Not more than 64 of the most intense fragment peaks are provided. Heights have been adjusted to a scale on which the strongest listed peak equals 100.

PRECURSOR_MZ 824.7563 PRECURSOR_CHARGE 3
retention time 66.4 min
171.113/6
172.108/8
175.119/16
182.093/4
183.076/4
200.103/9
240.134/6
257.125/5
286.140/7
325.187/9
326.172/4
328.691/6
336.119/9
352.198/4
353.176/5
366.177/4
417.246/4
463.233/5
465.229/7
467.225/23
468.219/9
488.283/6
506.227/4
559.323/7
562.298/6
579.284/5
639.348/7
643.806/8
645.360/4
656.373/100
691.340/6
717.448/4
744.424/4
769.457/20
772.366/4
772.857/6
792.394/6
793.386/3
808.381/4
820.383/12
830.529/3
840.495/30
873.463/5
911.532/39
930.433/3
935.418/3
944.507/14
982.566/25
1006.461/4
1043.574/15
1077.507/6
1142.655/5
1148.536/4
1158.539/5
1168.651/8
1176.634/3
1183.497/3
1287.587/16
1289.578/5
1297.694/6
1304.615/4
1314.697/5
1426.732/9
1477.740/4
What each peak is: 175.119 y1 +R; 417.246 y3 +LE; 488.283 y4 +A; 559.323 y5 +A; 656.373 y6 +P; 328.691 y6(2+); 769.457 y7 +L; 840.495 y8 +A; 911.532 y9 +A; 982.566 y10 +A; 1168.651 y11 +W; 1297.694 y12 +E; 1426.732 y13 +E; 200.103 b2 +QA; 257.125 b3 +G; 1304.615 b12; 639.348 y6-17; 182.093 b2-18; 183.076 b2-17; 352.198 b4-18; 467.225 b5-18; 792.394 b8-18; 930.433 b9-17; 465.229 b9-18(2+); 1158.539 b11-17; 579.284 b11-18(2+); 1287.587 b12-17; 643.806 b12-18(2+); 772.366 b14-18(2+); 772.857 b14-17(2+); 808.381 b15-17(2+); 172.108 a2; 171.113 int GL; 240.134 int PAA; 286.140 int GLD; 326.172 int LDP; 366.177 int VEH; 463.233 int PVEH; 562.298 int PVEHV; 691.340 int PVEHVE
Assignment: QAGLDPVEHVEEWAAALPAALER, firm, 99%
Mods: none
Elemental formula: C110H170N30O35
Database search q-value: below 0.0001
Residues the ladder does not order: Q1-A2, L4-V10, L21-E22

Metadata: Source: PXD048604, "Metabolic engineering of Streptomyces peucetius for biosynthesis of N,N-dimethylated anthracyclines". organism=Streptomyces peucetius subsp. caesius. Protein cleavage by trypsin. Precursors were fragmented using HCD; instrument: Q Exactive HF.